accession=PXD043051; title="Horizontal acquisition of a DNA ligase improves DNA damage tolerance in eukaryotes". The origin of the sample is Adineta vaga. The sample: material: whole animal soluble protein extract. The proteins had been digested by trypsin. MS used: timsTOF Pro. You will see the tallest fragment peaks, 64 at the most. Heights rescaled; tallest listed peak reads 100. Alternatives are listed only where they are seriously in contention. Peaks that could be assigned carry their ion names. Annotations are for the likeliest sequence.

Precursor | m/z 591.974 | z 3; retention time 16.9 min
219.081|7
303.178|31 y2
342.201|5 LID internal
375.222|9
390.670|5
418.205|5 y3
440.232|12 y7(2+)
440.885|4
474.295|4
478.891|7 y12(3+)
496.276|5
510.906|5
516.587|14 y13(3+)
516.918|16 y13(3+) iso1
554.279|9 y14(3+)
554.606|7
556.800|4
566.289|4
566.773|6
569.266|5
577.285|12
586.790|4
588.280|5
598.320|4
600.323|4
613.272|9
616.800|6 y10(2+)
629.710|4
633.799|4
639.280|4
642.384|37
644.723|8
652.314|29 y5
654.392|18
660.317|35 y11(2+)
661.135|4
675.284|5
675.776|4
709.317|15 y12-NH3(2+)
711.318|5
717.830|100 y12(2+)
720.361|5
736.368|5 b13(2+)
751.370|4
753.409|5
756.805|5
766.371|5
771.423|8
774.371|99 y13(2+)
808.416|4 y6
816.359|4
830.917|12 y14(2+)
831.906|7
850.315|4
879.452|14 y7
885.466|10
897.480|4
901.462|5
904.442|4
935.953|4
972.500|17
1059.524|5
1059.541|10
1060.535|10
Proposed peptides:
  LLIDSTHDARPHDQR (firm)
PTMs: none
Monoisotopic mass: 1772.8918 Da
Bond coverage: 10 of 14
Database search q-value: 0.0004
Order not shown by the fragments: T6-D8, P11-H12, Q14-R15